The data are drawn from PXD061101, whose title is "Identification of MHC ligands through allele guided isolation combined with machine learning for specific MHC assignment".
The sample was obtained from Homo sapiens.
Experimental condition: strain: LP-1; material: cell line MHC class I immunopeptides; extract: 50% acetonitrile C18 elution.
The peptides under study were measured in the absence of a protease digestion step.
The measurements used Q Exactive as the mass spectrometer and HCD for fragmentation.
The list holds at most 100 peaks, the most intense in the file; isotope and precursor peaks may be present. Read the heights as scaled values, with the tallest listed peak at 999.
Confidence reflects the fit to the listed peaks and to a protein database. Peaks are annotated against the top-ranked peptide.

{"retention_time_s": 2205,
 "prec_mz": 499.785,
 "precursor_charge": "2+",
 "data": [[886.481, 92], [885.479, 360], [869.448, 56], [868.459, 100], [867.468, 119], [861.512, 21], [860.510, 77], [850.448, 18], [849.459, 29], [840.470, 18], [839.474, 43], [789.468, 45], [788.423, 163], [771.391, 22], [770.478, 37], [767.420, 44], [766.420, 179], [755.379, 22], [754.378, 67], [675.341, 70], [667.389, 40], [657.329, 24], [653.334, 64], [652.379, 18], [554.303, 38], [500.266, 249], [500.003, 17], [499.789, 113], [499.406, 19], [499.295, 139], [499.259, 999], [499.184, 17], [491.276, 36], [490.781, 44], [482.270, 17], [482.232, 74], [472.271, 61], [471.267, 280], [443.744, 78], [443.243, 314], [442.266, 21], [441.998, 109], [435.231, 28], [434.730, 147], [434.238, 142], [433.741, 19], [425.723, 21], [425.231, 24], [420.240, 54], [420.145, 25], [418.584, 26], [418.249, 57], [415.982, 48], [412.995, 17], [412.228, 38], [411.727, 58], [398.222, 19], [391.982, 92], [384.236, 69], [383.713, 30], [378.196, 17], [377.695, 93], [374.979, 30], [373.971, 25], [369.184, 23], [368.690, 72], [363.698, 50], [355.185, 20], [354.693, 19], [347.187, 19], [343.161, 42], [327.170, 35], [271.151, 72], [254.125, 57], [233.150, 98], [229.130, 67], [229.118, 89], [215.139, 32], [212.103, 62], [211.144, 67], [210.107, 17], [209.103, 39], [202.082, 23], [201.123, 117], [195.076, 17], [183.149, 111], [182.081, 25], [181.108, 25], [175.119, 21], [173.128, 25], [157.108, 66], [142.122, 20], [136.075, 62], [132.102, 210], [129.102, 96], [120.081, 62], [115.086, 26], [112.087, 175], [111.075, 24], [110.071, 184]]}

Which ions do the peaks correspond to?
mz,ion
112.087,immonium R-NH3
132.102,y1
183.149,a2
211.144,b2
215.139,y2-H2O
233.150,y2
383.713,b7²⁺
425.231,b8-H2O²⁺
425.723,b8-NH3²⁺
434.238,b8²⁺
434.730,y8-NH3²⁺
435.231,y8-NH3²⁺ 13C
443.243,y8²⁺
443.744,y8²⁺ 13C
482.270,internal-PIRD
490.781,parent-H2O²⁺
491.276,parent-NH3²⁺
652.379,b6
653.334,internal-PIRDGN
657.329,y6-H2O
675.341,y6
766.420,b7
767.420,b7 13C
788.423,y7
839.474,a8
840.470,a8 13C
849.459,b8-H2O
850.448,b8-NH3
867.468,b8
868.459,y8-NH3
885.479,y8
886.481,y8 13C

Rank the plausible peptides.
LPIRDGNTL
Posterior probability: 99%
Lower-ranked matches: none found